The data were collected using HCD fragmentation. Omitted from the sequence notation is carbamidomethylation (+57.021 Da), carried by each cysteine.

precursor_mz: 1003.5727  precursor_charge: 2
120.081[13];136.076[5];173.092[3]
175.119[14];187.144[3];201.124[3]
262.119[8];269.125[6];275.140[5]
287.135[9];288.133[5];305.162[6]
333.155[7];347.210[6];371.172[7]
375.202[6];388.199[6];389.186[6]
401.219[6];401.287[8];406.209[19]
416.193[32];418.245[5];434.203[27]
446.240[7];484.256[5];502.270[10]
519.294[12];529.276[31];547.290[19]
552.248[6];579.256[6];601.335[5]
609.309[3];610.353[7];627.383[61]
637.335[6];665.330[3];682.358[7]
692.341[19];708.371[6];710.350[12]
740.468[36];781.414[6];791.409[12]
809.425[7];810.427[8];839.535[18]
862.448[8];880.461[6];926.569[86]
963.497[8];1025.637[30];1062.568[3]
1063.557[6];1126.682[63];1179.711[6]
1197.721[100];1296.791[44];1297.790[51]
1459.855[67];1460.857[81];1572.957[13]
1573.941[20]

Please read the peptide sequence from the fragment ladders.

The neutral mass is 2005.131 Da for the 2+ precursor at m/z 1003.5727.

y ladder as read from the C-terminus, with water plus a proton (19.018) as the base:
y1 175.119: +156.101 = R
y3 401.287: +226.168 = maybe L/I + L/I
y5 627.383: +226.096 = a gap (could be E + P, in either order)
y6 740.468: +113.085 = L/I
y7 839.535: +99.067 = V
y8 926.569: +87.034 = S
y9 1025.637: +99.068 = V
y10 1126.682: +101.045 = T
y11 1197.721: +71.039 = A
y12 1296.791: +99.070 = V
y13 1459.855: +163.064 = Y
Beyond the last y ion, up to the whole peptide (MH+): 546.28 = an unassigned stretch

b ions in order from the N-terminus, measured from a proton (1.007):
b2 173.092: +172.085 = a gap (could be A + T, in either order)
b? 287.135: +114.043 = maybe N, or G + G
b? 434.203: +147.068 = F
b? 547.290: +113.087 = L/I
b? 710.350: +163.060 = Y
b? 809.425: +99.075 = V
b? 880.461: +71.036 = A

Result: (172.085 Da)(114.043 Da)FLYVATVSVL(226.096 Da)(226.168 Da)R, incomplete where a mass is shown. L = Leu or Ile.

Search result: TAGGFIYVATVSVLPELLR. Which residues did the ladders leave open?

The gap of 172.085 is TA, calculated 172.085.
The gap of 114.043 is GG, calculated 114.043.
The gap of 226.096 is PE, calculated 226.095.
The gap of 226.168 is LL, calculated 226.168.
The whole peptide comes to 2005.125 Da, against 2005.131 measured.

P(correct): 0.99
Peaks accounted for: 120.081 immonium F, 136.076 immonium Y, 173.092 b(2), 175.119 y(1), 201.124 int. TV, 262.119 int. GGF, 269.125 b(4)-H2O, 287.135 b(4), 333.155 int. AGGF, 375.202 int. GGFI, 401.287 y(3), 406.209 a(5), 416.193 b(5)-H2O, 434.203 b(5), 519.294 a(6), 529.276 b(6)-H2O, 547.290 b(6), 610.353 y(5)-NH3, 627.383 y(5), 682.358 a(7), 692.341 b(7)-H2O, 710.350 b(7), 740.468 y(6), 791.409 b(8)-H2O, 809.425 b(8), 839.535 y(7), 862.448 b(9)-H2O, 880.461 b(9), 926.569 y(8), 963.497 b(10)-H2O, 1025.637 y(9), 1062.568 b(11)-H2O, 1126.682 y(10), 1179.711 y(11)-H2O, 1197.721 y(11), 1296.791 y(12), 1297.790 y(12) 13C, 1459.855 y(13), 1460.857 y(13) 13C